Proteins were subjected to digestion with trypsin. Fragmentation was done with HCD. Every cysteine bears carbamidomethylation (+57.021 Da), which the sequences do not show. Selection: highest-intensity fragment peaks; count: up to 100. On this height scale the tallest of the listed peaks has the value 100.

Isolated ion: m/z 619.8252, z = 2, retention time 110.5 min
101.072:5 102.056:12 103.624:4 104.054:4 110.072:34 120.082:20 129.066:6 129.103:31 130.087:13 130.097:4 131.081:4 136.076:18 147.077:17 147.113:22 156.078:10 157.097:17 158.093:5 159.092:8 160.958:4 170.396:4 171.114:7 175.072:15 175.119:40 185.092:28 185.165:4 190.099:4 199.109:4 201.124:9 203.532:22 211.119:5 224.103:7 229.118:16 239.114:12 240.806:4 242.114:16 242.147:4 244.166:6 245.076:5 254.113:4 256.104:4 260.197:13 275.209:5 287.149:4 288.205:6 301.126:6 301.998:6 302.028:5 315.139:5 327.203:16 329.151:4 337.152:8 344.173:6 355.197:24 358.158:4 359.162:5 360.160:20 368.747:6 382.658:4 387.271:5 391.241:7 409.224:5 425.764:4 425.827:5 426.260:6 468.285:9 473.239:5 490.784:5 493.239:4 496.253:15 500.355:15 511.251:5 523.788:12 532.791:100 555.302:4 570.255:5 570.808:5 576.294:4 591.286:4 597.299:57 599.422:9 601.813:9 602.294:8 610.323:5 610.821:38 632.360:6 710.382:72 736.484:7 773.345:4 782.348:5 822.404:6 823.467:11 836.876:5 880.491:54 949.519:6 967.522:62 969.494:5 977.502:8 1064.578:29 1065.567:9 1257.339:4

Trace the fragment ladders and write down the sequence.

Neutral precursor mass: 1237.636 Da, from m/z 619.8252 at charge 2+.

y ladder (C-terminus first), start = water + proton (19.018):
y1 175.119: +156.101 = R
y3 409.224: +234.105 = a gap, perhaps A + Y, or F + S, or H + P
y4 496.253: +87.029 = S
y5 597.299: +101.046 = T
y6 710.382: +113.083 = L/I
y7 823.467: +113.085 = L/I
y8 880.491: +57.024 = G
y9 967.522: +87.031 = S
y10 1064.578: +97.056 = P
From the last y ion to the whole peptide (MH+): 174.07 = a gap consistent with S + S

b series read N-terminus first; origin at a proton (1.007):
b2 175.072: +174.065 = a gap consistent with S + S
b4 359.162: +184.090 = a gap, perhaps P + S

Combined: [174.065 Da]PSGLLTS[234.105 Da]R. These steps give only the mass of each gap. L stands for leucine or isoleucine, which have the same mass.

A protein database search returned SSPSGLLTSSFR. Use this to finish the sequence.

174.065: SS, 174.064 by calculation
234.105: SF, 234.100 by calculation
Whole peptide: calculated 1237.630 Da, measured 1237.636.

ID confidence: 99%
Fragment annotation:
120.082 immonium F
147.077 a2
157.097 int(SP-28)
158.093 y1-17
171.114 int(GL)
175.072 b2
175.119 y1
185.092 int(SP)
224.103 int(PSG-18)
242.114 int(PSG)
254.113 b3-18
355.197 int(PSGL)
359.162 b4
409.224 y3
468.285 int(PSGLL)
496.253 y4
511.251 b6-18
523.788 y10-18^2+
532.791 y10^2+
597.299 y5
610.821 parent-18^2+
710.382 y6
823.467 y7
880.491 y8
949.519 y9-18
967.522 y9
1064.578 y10